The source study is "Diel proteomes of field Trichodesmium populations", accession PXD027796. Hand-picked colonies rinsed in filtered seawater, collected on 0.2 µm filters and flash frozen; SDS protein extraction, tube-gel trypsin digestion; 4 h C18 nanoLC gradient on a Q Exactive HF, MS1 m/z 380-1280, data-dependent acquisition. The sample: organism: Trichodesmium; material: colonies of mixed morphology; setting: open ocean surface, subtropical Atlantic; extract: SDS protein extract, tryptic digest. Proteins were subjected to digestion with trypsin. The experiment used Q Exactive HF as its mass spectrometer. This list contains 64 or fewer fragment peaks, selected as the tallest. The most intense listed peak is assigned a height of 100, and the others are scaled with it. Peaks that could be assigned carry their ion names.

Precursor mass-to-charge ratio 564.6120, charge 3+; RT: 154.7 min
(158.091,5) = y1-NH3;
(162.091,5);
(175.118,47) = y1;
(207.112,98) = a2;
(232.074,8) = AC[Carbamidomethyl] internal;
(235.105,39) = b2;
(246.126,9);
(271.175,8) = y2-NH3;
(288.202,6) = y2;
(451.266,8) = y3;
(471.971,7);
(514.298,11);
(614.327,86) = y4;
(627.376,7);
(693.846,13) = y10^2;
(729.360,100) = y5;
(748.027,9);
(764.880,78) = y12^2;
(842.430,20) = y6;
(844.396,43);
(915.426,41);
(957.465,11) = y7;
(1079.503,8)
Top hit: YAAC[Carbamidomethyl]IRDLDYYLR
Est. probability: 0.99
PTMs: carbamidomethylation on C4 | Share of listed intensity explained: 79% | Bond coverage: 10 of 12 | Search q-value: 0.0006 | Observed mass: 1690.814 Da